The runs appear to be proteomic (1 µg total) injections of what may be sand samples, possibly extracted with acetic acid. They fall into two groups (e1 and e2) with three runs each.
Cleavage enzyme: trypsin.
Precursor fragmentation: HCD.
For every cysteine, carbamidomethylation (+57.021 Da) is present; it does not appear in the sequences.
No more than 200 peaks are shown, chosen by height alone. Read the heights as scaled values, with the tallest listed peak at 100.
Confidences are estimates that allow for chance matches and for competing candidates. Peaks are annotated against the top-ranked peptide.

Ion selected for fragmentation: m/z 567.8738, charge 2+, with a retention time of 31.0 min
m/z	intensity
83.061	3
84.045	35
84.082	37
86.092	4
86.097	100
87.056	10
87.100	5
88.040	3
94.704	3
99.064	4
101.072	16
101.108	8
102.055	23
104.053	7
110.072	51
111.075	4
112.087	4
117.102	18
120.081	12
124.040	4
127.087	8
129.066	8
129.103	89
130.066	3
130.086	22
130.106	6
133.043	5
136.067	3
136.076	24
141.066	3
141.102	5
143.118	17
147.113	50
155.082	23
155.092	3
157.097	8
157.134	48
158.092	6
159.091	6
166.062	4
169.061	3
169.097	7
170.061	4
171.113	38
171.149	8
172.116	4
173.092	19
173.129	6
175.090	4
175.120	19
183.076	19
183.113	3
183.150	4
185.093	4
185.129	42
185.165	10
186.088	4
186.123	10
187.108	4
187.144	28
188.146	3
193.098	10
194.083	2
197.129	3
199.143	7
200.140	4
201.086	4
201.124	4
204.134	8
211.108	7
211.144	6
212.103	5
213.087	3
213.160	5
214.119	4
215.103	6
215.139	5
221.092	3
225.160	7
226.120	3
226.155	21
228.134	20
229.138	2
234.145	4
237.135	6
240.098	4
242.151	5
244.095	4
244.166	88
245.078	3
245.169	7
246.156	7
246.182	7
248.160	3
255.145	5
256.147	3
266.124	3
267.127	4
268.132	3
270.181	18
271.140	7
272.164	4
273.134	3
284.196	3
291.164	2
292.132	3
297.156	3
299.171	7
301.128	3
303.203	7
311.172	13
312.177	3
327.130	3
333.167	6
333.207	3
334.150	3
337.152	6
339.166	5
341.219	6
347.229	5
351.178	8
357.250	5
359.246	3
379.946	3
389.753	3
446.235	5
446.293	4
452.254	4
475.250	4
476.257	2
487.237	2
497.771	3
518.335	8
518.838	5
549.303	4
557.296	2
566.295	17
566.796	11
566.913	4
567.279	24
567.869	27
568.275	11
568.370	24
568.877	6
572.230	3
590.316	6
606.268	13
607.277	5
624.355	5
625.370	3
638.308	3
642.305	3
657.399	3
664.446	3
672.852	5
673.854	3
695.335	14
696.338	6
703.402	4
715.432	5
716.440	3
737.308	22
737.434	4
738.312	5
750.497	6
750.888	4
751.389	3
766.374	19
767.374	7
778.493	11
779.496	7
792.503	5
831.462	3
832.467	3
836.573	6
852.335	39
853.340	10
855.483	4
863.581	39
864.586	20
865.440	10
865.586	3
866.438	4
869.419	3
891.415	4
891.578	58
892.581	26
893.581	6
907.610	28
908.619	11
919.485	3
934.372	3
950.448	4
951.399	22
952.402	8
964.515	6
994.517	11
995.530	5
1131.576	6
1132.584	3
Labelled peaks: {"84.05": "immonium Q-NH3", "84.08": "immonium K-NH3", "86.10": "immonium L/I", "87.10": "immonium L/I iso1", "101.07": "immonium Q", "101.11": "immonium K", "112.09": "immonium R-NH3", "129.10": "y1-H2O", "130.09": "y1-NH3", "130.11": "y1-H2O iso1", "147.11": "y1", "200.14": "a2", "211.11": "b2-NH3", "226.16": "y2-H2O", "228.13": "b2", "229.14": "b2 iso1", "244.17": "y2", "245.17": "y2 iso1", "284.20": "y5++", "299.17": "b3", "333.21": "b6++", "357.25": "y3", "389.75": "b7++", "446.29": "b8++", "518.34": "y9++", "518.84": "y9++ iso1", "567.87": "parent++", "568.37": "parent++ iso1", "750.50": "a7", "778.49": "b7", "779.50": "b7 iso1", "836.57": "y7", "863.58": "a8", "864.59": "a8 iso1", "865.59": "a8 iso2", "891.58": "b8", "892.58": "b8 iso1", "893.58": "b8 iso2", "907.61": "y8", "908.62": "y8 iso1"}
Peptide call: VQALRPLLPK
Est. probability: 99%
Theoretical neutral mass: 1133.7285 Da; Mass error: +4.0 ppm; Matched intensity: 40%; Bonds covered: 8 of 9